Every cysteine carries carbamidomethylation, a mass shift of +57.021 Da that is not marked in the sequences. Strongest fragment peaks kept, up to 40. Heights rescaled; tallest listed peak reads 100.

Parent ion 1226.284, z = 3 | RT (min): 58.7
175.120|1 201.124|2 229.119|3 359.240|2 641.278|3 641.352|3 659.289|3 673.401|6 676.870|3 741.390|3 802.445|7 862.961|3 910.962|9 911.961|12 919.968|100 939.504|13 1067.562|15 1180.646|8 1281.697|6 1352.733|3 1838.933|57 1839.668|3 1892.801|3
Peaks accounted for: [(175.120, "y1 +R"), (919.968, "y18²⁺"), (1838.933, "b21"), (910.962, "y18-H2O²⁺")]
Proposed peptide: GFPGPEGPPGSPGLPGVPGSPGIKGSTGRPGPRGEQGER - about even, 60% / LSPAAGYWVM[Oxidation]GLWNRCEYFVLDPHRVALALR - less likely, 15%
Different peptides fit this precursor.

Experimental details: Sample origin: Mus musculus. The protein sample was treated with trypsin for digestion. The instrument used was Q Exactive.